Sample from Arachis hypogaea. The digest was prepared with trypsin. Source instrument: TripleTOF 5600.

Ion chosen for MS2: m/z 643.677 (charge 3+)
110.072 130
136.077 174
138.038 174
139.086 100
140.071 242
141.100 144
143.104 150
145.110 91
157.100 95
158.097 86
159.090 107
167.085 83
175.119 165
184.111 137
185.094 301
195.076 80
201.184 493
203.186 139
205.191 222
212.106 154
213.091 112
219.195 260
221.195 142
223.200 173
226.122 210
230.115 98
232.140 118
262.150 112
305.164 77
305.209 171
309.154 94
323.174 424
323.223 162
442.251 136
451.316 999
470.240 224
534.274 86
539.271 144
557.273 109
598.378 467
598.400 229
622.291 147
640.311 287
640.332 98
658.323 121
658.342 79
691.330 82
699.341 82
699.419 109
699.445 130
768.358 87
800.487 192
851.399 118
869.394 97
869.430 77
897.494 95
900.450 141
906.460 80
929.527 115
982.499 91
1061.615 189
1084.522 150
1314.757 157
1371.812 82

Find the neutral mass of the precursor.
The expression (m/z − 1.00728) × 3 evaluates to 1928.009 Da.

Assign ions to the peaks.
451.32 -> y1 +K[iTRAQ8plex]; 598.38 -> y2 +F; 699.45 -> y3 +T; 800.49 -> y4 +T; 929.53 -> y5 +E; 230.12 -> b2 +QT; 699.34 -> b6; 212.11 -> b2-18; 213.09 -> b2-17; 309.15 -> b3-18; 534.27 -> b5-18; 768.36 -> b7-18; 869.43 -> b8-18; 982.50 -> b9-18; 323.17 -> internal PPQ; 470.24 -> internal PPQF; 557.27 -> internal PPQFS; 658.32 -> internal PPQFST

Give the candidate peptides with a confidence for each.
QTPPQFSTIETTFK[iTRAQ8plex]
Confidence: 99%
Alternative assignments: none

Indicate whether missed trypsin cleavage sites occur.
It has none.

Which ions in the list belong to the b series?
b2 and b6.

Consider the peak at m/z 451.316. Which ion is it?
The identity of the m/z 451.316 peak is y1: the last residue (K), charge 1+.